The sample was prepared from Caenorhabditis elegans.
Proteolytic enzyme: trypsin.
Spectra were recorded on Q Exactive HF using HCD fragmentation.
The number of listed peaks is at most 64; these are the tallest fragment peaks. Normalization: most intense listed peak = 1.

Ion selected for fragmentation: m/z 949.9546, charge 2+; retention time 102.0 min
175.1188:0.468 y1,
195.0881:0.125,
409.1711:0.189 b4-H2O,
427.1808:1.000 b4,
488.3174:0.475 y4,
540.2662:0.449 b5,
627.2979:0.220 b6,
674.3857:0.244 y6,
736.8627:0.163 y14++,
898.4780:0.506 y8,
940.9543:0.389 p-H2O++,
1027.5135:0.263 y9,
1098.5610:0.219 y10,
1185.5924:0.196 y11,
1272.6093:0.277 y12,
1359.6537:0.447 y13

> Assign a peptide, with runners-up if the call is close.
(-17.03)-QLSDLSSSAESHADTVIR
ID confidence: 99%
Close rivals: none in contention

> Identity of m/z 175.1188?
m/z 175.1188 is y1: the last residue (R), charge 1+.

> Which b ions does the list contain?
b4, b5 and b6.

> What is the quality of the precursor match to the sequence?
With a calculated m/z of 949.9582, the error comes to -3.7 ppm.